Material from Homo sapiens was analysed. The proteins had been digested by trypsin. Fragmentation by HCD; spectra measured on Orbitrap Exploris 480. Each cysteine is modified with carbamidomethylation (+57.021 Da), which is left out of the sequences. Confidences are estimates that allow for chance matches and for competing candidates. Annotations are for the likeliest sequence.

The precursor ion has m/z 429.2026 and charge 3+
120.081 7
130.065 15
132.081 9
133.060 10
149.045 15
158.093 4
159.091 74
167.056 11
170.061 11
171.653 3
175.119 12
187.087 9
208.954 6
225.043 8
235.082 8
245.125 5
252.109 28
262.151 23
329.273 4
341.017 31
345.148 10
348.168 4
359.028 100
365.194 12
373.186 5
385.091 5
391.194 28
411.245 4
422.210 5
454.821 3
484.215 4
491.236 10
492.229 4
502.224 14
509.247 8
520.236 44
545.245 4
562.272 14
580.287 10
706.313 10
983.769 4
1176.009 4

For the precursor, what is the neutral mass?
Neutral mass: 1284.586 Da; formula: (m/z − 1.00728) × 3.

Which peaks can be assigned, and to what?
[(175.12, "y1"), (262.15, "y2"), (391.19, "y3"), (520.24, "y4"), (706.31, "y5"), (252.11, "b2"), (365.19, "b3"), (422.21, "b4"), (509.25, "b5"), (580.29, "b6"), (158.09, "y1-NH3"), (245.13, "y2-NH3"), (373.19, "y3-H2O"), (502.22, "y4-H2O"), (345.15, "y5-NH3^2"), (235.08, "b2-NH3"), (348.17, "b3-NH3"), (491.24, "b5-H2O"), (562.27, "b6-H2O"), (159.09, "imm W")]

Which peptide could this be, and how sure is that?
NHLGSAWEQ(deam)SR, probability 99%

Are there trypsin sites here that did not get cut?
Missed cleavages: none.

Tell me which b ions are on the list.
b2, b3, b4, b5 and b6.